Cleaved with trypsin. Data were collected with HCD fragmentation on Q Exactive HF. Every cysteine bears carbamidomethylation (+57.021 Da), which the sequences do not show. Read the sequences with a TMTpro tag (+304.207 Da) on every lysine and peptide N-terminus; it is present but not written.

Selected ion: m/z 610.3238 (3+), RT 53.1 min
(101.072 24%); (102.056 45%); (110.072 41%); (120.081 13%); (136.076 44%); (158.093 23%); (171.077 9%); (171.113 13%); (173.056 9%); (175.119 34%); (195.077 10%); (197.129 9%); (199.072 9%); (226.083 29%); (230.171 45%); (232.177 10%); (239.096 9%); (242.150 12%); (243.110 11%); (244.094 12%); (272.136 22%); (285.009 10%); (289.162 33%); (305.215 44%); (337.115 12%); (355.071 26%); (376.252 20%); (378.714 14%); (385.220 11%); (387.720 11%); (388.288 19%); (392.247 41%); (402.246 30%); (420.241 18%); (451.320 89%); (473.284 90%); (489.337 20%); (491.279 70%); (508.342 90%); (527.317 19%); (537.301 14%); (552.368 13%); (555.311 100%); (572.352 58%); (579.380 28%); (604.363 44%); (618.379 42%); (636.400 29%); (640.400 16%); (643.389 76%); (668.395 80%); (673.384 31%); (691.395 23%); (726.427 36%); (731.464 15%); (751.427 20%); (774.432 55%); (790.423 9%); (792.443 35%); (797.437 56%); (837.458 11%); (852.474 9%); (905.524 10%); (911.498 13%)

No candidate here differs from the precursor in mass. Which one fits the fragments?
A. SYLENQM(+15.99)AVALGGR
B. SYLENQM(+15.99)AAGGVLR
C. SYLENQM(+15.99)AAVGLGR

Candidate A, SYLENQM(+15.99)AVALGGR. Counting the matched b and y ions gives 11 for A, 8 for B and 9 for C.

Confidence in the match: very strong, 99%
Peak annotations:
- imm. Q, 101.072
- imm. E, 102.056
- imm. Y, 136.076
- y1-NH3, 158.093
- y1, 175.119
- internal-AVA, 242.150
- y3-NH3, 272.136
- y3, 289.162
- whole tag, 305.215
- y4-NH3, 385.220
- b1, 392.247
- y4, 402.246
- y5, 473.284
- a2, 527.317
- b2-H2O, 537.301
- b2, 555.311
- y6, 572.352
- a3, 640.400
- y7, 643.389
- b3, 668.395
- y8-CH4SO, 726.427
- y8, 790.423
- b4, 797.437